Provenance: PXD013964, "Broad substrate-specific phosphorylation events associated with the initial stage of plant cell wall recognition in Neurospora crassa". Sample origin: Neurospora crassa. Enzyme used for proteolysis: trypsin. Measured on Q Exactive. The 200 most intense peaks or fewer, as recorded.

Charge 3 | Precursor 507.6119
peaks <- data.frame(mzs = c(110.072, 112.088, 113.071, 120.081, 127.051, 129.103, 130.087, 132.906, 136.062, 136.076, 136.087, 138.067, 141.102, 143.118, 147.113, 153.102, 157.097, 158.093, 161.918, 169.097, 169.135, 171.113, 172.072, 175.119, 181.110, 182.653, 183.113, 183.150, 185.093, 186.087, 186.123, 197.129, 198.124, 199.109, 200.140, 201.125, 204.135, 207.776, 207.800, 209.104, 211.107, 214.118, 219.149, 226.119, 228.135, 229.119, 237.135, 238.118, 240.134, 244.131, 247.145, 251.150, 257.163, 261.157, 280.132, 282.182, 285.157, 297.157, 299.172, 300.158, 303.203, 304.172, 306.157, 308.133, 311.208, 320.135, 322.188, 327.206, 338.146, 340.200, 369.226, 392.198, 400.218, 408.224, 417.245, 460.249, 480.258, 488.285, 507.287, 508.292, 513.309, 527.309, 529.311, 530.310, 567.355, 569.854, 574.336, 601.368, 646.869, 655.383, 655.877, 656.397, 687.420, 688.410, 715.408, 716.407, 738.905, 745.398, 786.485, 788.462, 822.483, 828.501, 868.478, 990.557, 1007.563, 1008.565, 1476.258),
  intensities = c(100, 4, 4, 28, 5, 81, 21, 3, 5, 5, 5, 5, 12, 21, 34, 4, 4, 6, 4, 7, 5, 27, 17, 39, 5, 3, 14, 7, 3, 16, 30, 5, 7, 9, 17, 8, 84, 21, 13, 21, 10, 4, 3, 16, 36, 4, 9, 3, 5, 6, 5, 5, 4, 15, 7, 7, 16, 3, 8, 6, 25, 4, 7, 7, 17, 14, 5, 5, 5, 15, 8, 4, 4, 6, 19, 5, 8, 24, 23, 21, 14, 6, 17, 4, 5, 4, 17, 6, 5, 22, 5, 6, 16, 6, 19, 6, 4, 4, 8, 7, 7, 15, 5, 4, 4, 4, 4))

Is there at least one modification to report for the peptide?
Yes. Present: phosphorylation on S5.

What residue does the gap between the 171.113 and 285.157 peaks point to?
A gap of 114.044 fits asparagine (N), residue mass 114.043.

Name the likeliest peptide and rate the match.
IGNLS(ph)KLNIANVGK
Match probability: 99%

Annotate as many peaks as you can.
m/z 129.103: y1-H2O
m/z 130.087: y1-NH3
m/z 143.118: a2
m/z 147.113: y1
m/z 153.102: b2-H2O
m/z 171.113: b2
m/z 186.123: y2-H2O
m/z 204.135: y2
m/z 257.163: a3
m/z 285.157: b3
m/z 299.172: internal NIA
m/z 303.203: y3
m/z 400.218: y4-NH3
m/z 417.245: y4
m/z 488.285: y5
m/z 513.309: y10-H3PO4++
m/z 569.854: y11-H3PO4++
m/z 601.368: y6
m/z 655.383: y13-H3PO4++
m/z 715.408: y7
m/z 716.407: y7 13C
m/z 822.483: b8-H3PO4
m/z 828.501: y8

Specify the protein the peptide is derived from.
alpha-1,3-glucan synthase (NCU08132, Q7S4J9), residues 1130 to 1143.